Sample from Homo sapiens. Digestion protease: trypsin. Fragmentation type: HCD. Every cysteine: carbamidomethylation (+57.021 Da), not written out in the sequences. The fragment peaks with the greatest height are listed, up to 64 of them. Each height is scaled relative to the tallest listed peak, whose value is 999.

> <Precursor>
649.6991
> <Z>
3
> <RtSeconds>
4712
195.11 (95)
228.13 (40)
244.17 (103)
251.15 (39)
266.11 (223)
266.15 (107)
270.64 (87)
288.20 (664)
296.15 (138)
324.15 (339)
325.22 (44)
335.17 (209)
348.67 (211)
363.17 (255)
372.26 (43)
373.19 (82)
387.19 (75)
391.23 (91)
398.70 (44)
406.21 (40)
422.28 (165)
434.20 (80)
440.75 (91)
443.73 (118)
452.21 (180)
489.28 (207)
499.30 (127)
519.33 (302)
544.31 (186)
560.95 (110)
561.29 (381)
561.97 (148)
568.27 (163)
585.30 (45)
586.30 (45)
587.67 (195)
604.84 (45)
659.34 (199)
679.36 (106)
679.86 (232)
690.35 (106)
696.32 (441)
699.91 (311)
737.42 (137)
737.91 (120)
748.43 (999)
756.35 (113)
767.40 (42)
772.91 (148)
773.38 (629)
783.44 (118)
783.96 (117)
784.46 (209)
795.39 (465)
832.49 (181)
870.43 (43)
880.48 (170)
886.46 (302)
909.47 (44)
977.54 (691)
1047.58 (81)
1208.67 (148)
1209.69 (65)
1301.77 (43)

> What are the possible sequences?
EGPPAPPPVKPPPSPVN(+0.98)IR 99%

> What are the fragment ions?
| m/z | ion |
|---|---|
| 266.11 | b3-18 |
| 266.15 | int. PPA |
| 288.20 | y2 |
| 325.22 | int. PVK |
| 363.17 | b4-18 |
| 391.23 | int. PPPV |
| 422.28 | int. PPVK |
| 434.20 | b5-18 |
| 440.75 | y8^2+ |
| 452.21 | b5 |
| 489.28 | y9^2+ |
| 519.33 | int. PPPVK |
| 544.31 | y10-18^2+ |
| 587.67 | y17^3+ |
| 699.91 | y13^2+ |
| 748.43 | y14^2+ |
| 783.44 | y7 |
| 783.96 | y15^2+ |
| 784.46 | y15^2+ isotope |
| 832.49 | y16^2+ |
| 880.48 | y8 |
| 977.54 | y9 |
| 1301.77 | y12 |